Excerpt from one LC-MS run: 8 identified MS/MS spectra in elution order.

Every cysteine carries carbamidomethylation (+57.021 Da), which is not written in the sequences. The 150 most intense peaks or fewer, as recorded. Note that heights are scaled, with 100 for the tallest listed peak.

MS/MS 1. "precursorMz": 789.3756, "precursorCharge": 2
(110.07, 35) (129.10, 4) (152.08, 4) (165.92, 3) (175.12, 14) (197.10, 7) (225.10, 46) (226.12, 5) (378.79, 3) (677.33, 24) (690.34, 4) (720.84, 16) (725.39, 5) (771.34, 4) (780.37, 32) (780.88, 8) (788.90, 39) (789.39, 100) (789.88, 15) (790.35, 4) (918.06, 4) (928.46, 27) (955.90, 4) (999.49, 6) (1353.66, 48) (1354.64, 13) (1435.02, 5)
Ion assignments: 110.07 immonium H; 175.12 y1; 197.10 a2; 225.10 b2; 226.12 internal PQ; 677.33 y11++; 720.84 y12++; 780.37 precursor-H2O++; 928.46 y7; 1353.66 y11
First choice: HSPQEAPHVQYER, fairly high, 90%
Precursor error: -1.0 ppm; Intensity explained: 53%

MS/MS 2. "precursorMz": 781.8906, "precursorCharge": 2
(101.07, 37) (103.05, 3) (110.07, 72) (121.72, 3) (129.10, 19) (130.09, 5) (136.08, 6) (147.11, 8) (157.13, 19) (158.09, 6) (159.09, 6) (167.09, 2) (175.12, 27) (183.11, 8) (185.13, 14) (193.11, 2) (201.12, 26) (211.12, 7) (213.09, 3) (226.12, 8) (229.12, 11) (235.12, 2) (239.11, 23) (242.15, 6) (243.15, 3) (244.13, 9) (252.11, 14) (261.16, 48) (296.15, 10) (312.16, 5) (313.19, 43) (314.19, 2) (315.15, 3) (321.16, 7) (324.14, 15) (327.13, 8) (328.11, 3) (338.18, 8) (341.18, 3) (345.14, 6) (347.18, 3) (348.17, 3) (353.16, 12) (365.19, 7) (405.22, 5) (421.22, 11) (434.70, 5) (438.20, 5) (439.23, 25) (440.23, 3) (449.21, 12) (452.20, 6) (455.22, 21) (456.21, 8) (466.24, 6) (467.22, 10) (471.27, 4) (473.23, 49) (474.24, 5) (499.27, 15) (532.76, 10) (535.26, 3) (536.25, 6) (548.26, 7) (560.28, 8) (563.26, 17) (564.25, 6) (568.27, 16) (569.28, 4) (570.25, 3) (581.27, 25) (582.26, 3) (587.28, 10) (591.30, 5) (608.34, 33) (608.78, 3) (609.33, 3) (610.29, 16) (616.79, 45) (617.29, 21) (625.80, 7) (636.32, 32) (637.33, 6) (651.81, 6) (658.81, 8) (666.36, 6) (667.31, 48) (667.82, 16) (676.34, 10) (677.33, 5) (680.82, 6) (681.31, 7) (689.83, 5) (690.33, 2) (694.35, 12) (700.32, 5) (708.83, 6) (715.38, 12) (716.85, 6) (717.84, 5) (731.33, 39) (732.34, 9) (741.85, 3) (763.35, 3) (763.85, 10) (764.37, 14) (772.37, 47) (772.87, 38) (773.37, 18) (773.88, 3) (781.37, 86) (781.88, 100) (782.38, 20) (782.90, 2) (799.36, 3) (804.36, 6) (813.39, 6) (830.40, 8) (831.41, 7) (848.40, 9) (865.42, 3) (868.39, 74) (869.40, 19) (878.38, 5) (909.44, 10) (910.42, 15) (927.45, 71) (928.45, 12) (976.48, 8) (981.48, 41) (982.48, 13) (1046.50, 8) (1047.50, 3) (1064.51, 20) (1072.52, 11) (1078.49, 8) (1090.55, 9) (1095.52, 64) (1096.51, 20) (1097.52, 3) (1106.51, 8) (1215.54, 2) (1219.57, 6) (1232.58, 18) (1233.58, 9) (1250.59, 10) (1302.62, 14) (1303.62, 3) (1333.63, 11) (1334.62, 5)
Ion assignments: 101.07 immonium Q; 110.07 immonium H; 129.10 y1-H2O; 130.09 y1-NH3; 147.11 y1; 157.13 a2; 159.09 immonium W; 185.13 b2; 213.09 internal PD; 235.12 internal HP; 242.15 internal LQ; 243.15 y2-H2O; 244.13 y2-NH3; 261.16 y2; 296.15 internal WH-CO; 313.19 b3; 314.19 b3 13C; 315.15 internal QW; 324.14 internal WH; 327.13 internal NPD; 341.18 internal PDK; 452.20 internal QWH; 455.22 y4-H2O; 456.21 y4-NH3; 471.27 a4; 473.23 y4; 474.24 y4 13C; 499.27 b4; 532.76 y9++; 570.25 y5-NH3; 587.28 y5; 616.79 y10-H2O++; 617.29 y10-H2O++ 13C; 625.80 y10++; 636.32 b5; 637.33 b5 13C; 651.81 b11++; 680.82 y11-H2O++; 681.31 y11-NH3++; 689.83 y11++; 690.33 y11++ 13C; 700.32 b12-NH3++; 708.83 b12++; 715.38 y6; 781.88 precursor++; 782.38 precursor++ 13C; 830.40 y7; 848.40 b7; 909.44 y8-H2O; 910.42 y8-NH3; 927.45 y8; 928.45 y8 13C; 1046.50 y9-H2O; 1047.50 y9-H2O 13C; 1064.51 y9; 1072.52 b9-H2O; 1090.55 b9; 1232.58 y10-H2O; 1233.58 y10-H2O 13C; 1250.59 y10; 1302.62 b11; 1303.62 b11 13C
First choice: ALQWHPDKNPDNK, high, 99%
Precursor error: +1.9 ppm; Intensity explained: 46%

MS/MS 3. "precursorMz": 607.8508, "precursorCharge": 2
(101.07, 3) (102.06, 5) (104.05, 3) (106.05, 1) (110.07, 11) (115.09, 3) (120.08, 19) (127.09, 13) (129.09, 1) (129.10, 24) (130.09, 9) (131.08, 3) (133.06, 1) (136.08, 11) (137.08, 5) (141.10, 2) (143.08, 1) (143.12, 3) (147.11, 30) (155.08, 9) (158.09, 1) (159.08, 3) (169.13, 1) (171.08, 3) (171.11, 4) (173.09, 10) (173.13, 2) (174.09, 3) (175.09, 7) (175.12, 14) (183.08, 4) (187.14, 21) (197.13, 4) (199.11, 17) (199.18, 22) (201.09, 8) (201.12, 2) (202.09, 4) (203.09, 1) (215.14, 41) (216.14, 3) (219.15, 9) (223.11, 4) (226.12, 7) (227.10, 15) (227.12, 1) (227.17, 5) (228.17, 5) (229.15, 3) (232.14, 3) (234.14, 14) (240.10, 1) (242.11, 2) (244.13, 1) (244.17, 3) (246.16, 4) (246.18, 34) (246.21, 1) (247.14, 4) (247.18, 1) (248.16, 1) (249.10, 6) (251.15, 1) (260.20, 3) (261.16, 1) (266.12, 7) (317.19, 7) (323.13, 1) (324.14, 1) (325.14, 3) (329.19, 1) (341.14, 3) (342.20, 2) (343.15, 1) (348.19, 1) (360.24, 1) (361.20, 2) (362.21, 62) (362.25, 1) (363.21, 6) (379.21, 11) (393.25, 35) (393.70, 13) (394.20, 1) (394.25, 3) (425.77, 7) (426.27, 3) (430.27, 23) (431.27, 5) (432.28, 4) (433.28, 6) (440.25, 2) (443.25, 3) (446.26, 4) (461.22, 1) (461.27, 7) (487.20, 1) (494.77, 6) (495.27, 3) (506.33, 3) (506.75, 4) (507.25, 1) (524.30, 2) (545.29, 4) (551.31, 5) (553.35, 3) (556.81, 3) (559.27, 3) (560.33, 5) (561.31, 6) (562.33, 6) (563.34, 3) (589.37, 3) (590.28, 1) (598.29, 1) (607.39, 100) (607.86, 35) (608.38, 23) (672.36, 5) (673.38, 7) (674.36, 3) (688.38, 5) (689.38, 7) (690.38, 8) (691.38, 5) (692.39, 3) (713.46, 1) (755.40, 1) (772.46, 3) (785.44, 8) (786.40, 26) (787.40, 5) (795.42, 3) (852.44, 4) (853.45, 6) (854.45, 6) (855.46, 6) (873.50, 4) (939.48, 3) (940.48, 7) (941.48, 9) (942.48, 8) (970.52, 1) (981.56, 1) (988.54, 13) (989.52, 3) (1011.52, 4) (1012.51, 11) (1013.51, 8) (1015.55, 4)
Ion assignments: 129.10 y1-H2O; 130.09 y1-NH3; 147.11 y1; 199.18 a2; 216.14 y2-H2O; 227.17 b2; 234.14 y2; 342.20 b3; 430.27 y4; 443.25 b4; 494.77 y9++; 495.27 y9++ 13C; 524.30 b5-H2O; 545.29 y5; 551.31 y10++; 607.86 precursor++; 673.38 y6; 772.46 y7; 785.44 b7; 873.50 y8; 970.52 y9-H2O; 981.56 b9
First choice: LIDTVKDPVSK, high, 99%
Precursor error: -3.9 ppm; Intensity explained: 19%

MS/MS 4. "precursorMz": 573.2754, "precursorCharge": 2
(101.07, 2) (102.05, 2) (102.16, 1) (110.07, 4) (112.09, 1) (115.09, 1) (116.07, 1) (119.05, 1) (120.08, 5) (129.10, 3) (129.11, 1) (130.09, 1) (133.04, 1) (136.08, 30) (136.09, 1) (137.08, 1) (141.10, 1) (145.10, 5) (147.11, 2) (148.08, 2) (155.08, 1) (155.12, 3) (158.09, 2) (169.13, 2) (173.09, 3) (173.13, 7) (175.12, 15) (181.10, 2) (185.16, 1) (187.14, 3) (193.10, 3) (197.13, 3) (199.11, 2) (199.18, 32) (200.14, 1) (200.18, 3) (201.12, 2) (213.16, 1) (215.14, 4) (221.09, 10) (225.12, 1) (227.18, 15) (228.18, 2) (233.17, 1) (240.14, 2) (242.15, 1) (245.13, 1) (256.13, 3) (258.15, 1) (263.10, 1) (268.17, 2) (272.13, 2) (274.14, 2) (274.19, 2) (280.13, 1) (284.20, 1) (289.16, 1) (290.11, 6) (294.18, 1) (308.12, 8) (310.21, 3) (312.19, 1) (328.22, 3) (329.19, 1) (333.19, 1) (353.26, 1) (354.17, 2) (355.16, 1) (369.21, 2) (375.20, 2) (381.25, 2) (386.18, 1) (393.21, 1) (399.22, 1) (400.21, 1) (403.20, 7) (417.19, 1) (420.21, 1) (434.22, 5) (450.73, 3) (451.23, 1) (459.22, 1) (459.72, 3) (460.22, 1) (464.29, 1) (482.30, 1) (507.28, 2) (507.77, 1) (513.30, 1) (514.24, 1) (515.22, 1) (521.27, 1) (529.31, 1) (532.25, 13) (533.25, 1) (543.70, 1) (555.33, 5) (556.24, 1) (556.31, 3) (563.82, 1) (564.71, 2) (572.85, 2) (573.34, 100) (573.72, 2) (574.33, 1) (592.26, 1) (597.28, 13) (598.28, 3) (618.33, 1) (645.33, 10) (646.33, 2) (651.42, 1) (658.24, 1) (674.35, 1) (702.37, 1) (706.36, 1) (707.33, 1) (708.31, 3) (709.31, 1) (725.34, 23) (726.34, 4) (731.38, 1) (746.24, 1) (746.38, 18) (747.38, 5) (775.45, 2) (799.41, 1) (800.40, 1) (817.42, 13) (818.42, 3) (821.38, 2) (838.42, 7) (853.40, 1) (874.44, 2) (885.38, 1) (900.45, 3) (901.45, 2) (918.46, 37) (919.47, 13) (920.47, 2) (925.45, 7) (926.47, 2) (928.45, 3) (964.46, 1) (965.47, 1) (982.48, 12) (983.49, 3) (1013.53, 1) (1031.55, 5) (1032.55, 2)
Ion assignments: 101.07 immonium Q; 112.09 immonium R-NH3; 129.11 immonium R; 133.04 immonium C(cam); 136.08 immonium Y; 137.08 immonium Y 13C; 158.09 y1-NH3; 175.12 y1; 193.10 a2; 221.09 b2; 240.14 internal GSI-H2O; 258.15 internal GSI; 274.19 y2; 280.13 a3; 290.11 b3-H2O; 308.12 b3; 417.19 y3-NH3; 434.22 y3; 597.28 y4; 598.28 y4 13C; 708.31 y5-NH3; 709.31 y5-NH3 13C; 725.34 y5; 726.34 y5 13C; 838.42 y6; 925.45 y7; 964.46 y8-H2O; 965.47 y8-H2O 13C; 982.48 y8; 983.49 y8 13C
First choice: YGSIQYCVR, high, 99%
Precursor error: +2.4 ppm; Intensity explained: 27%
Probable co-eluting peptide: ILTATIENNR/2 at m/z 572.82, with 227.18 b2; 289.16 y2; 328.22 b3; 403.20 y3; 532.25 y4; 645.33 y5; 746.38 y6; 817.42 y7; 918.46 y8; 1031.55 y9

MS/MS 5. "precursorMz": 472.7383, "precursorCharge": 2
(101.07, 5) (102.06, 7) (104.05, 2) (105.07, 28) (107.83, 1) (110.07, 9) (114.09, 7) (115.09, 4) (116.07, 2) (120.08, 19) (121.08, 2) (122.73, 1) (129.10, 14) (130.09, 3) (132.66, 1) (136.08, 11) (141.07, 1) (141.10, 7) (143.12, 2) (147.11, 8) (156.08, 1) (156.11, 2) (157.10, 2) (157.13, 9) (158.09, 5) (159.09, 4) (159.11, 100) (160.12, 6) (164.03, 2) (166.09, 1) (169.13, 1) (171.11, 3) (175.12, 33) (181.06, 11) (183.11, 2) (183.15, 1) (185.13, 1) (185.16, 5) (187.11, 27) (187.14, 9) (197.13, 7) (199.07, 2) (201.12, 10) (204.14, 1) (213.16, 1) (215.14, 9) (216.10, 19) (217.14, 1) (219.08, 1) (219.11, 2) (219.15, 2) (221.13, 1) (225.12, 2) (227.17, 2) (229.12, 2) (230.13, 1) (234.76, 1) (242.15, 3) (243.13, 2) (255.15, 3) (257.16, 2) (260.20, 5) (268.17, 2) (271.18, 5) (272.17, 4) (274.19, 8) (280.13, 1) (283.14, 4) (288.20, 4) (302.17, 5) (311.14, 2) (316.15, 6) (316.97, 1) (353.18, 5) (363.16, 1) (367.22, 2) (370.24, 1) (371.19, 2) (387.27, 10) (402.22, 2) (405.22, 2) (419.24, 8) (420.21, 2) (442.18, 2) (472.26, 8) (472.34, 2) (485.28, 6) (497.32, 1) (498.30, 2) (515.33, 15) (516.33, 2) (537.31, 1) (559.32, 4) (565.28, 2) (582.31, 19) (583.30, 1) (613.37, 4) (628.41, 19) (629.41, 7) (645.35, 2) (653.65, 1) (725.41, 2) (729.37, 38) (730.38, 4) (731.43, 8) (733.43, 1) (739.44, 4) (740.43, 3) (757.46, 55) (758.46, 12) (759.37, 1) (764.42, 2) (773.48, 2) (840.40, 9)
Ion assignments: 101.07 immonium Q; 104.05 immonium M; 120.08 immonium F; 121.08 immonium F 13C; 136.08 immonium Y; 158.09 y1-NH3; 175.12 y1; 199.07 b2-NH3; 216.10 b2; 271.18 y2-NH3; 283.14 y4-NH3++; 288.20 y2; 363.16 b3; 402.22 y3-NH3; 419.24 y3; 442.18 internal FYM; 565.28 y4-NH3; 582.31 y4; 729.37 y5; 730.38 y5 13C; 840.40 y6-NH3
First choice: SQFYMLR, high, 99%
Precursor error: +3.7 ppm; Intensity explained: 26%
Probable co-eluting peptide: SVELQLVR/2 at m/z 472.28, with 187.11 b2; 274.19 y2; 316.15 b3; 387.27 y3; 515.33 y4; 628.41 y5; 757.46 y6

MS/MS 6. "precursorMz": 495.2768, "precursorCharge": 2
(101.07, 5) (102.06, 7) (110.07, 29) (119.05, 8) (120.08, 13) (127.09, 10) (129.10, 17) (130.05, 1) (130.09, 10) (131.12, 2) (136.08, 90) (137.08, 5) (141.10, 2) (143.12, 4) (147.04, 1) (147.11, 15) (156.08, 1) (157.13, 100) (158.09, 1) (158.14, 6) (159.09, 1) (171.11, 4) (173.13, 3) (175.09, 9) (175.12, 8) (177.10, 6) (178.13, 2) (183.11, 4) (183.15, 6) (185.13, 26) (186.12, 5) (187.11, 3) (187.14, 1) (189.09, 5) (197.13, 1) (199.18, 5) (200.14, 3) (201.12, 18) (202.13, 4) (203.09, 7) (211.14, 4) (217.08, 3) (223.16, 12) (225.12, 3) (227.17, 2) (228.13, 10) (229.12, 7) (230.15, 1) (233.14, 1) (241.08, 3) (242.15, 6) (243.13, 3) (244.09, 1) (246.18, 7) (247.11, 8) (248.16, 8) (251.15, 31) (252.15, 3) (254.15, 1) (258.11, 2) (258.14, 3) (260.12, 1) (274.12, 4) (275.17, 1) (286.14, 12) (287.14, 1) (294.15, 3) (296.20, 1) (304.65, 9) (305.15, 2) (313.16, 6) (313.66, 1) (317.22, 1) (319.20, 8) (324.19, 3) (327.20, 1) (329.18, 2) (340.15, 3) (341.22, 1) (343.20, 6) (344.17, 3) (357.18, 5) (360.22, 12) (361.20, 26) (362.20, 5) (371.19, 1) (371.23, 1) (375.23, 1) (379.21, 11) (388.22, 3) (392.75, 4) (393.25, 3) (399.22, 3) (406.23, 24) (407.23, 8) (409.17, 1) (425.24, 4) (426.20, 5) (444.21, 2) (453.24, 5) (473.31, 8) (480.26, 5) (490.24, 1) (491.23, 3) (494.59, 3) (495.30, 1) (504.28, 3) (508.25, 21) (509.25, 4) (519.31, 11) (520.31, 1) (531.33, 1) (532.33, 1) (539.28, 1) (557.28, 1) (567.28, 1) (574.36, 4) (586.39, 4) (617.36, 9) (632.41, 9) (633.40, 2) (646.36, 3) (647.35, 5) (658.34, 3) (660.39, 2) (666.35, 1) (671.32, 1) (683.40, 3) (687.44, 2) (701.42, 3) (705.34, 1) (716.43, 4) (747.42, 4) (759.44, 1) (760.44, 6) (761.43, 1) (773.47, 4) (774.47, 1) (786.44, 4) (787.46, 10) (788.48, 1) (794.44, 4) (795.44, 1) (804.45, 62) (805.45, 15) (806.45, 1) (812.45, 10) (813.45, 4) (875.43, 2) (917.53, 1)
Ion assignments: 102.06 immonium E; 158.09 y1-NH3; 175.09 a2; 175.12 y1; 203.09 b2; 274.12 b3; 375.23 y3; 504.28 y4; 617.36 y5; 716.43 y6; 787.46 y7
First choice: AMAVLESLR, fairly high, 90%
Precursor error: +1.5 ppm; Intensity explained: 6%

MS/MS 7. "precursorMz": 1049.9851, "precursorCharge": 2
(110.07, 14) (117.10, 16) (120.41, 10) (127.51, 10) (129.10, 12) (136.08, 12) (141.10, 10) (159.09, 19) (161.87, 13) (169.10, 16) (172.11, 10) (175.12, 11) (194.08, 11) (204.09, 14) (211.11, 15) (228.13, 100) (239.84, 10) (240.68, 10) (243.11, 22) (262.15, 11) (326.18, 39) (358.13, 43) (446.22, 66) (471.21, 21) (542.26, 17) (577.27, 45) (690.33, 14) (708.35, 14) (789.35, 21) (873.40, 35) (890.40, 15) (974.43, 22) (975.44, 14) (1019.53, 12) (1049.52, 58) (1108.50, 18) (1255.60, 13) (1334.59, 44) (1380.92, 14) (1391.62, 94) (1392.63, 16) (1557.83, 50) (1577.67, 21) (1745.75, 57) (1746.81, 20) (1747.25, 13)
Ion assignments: 159.09 immonium W; 175.12 y1; 262.15 y2; 577.27 y4; 690.33 b8-H2O; 708.35 b8; 789.35 y6; 873.40 y15++; 890.40 y7; 1108.50 y9; 1334.59 y11; 1391.62 y12; 1392.63 y12 13C; 1577.67 y13
First choice: GAGPAPAWGPEAFTPDWESR, fairly high, 90%
Precursor error: +0.6 ppm; Intensity explained: 33%

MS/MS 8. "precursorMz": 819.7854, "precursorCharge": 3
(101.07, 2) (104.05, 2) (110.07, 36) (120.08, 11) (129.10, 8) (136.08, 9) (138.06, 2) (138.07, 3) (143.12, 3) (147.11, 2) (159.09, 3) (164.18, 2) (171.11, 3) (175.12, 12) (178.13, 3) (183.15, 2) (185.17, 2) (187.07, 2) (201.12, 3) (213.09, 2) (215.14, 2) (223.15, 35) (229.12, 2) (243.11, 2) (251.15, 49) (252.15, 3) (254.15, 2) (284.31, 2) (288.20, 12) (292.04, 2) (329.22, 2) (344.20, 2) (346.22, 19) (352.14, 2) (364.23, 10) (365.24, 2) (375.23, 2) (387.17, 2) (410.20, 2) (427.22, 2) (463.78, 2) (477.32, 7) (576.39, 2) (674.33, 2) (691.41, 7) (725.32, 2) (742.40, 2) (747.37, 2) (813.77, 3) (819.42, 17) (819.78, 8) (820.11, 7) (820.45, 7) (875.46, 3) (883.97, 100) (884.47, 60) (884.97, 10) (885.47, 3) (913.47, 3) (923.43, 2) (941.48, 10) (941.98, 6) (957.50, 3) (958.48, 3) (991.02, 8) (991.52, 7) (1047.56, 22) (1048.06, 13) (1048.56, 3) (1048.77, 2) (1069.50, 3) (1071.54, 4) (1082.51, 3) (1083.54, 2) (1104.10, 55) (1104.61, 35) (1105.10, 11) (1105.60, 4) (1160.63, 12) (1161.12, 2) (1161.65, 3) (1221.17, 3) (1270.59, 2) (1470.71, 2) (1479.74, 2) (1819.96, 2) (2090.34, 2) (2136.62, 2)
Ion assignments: 110.07 immonium H; 120.08 immonium F; 159.09 immonium W; 175.12 y1; 213.09 internal DP; 223.15 a2; 251.15 b2; 252.15 b2 13C; 288.20 y2; 346.22 b3-H2O; 364.23 b3; 365.24 b3 13C; 410.20 internal PTNP; 427.22 internal PSEI; 477.32 b4; 576.39 b5; 691.41 b6; 742.40 y13++; 819.78 precursor+++; 820.11 precursor+++ 13C; 820.45 precursor+++ 13C2; 875.46 y15-NH3++; 883.97 y15++; 884.47 y15++ 13C; 884.97 y15++ 13C2; 885.47 y15++ 13C3; 913.47 y8; 941.48 y16++; 941.98 y16++ 13C; 991.02 y17++; 991.52 y17++ 13C; 1047.56 y18++; 1048.06 y18++ 13C; 1048.56 y18++ 13C2; 1104.10 y19++; 1104.61 y19++ 13C
First choice: HLILVDPWGFPLRPTNPSEIR, high, 99%
Precursor error: +0.6 ppm; Intensity explained: 78%

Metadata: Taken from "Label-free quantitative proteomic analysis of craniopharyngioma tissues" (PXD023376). The sample was prepared from Homo sapiens. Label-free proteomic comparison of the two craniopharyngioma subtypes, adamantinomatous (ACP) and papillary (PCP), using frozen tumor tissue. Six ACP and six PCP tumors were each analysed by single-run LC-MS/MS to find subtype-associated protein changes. The sample: material: tumor tissue; clinical group: adamantinomatous craniopharyngioma. The proteins had been digested by trypsin. MS2 spectra: HCD, acquired on Q Exactive Plus.